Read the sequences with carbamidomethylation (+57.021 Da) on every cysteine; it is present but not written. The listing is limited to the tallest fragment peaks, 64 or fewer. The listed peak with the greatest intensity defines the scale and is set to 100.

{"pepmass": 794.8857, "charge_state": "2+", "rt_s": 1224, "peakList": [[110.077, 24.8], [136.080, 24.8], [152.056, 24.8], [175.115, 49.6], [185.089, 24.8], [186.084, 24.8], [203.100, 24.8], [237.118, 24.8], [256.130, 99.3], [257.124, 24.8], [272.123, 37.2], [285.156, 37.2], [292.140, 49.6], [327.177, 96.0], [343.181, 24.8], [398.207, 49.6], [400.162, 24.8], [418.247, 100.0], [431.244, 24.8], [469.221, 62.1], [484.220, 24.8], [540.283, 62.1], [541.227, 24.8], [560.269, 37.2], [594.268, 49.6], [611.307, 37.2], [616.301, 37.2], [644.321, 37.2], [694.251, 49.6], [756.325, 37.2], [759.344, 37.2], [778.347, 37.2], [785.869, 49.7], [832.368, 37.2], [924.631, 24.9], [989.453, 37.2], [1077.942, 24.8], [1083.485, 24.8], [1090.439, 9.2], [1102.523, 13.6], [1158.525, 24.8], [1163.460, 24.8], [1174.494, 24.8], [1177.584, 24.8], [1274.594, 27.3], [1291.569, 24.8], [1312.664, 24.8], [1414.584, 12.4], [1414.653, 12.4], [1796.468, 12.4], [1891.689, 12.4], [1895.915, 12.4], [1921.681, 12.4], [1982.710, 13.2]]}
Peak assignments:
  418.247 y3
  185.089 b2
  256.130 b3
  398.207 b5
  540.283 b7
  611.307 b8
  1414.653 b16
  1102.523 y11-H2O
  785.869 parent-H2O++
  272.123 internal AAE
  285.156 internal AAAA
Suggested sequence: (ac)-AAAAAAAAEASSADSRR
Confidence: highly likely
Molecular formula: C62H105N23O26; Backbone bonds with an ion: 7 of 16; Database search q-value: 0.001; Neutral mass: 1587.757 Da

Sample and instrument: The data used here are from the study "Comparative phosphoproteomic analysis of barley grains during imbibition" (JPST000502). Sample details: organism: Hordeum vulgare; strain: Golden Promise; material: embryo; extract: phosphopeptide enrichment (HAMMOC, titania). Digestion protease: trypsin. MS instrument: TripleTOF 5600.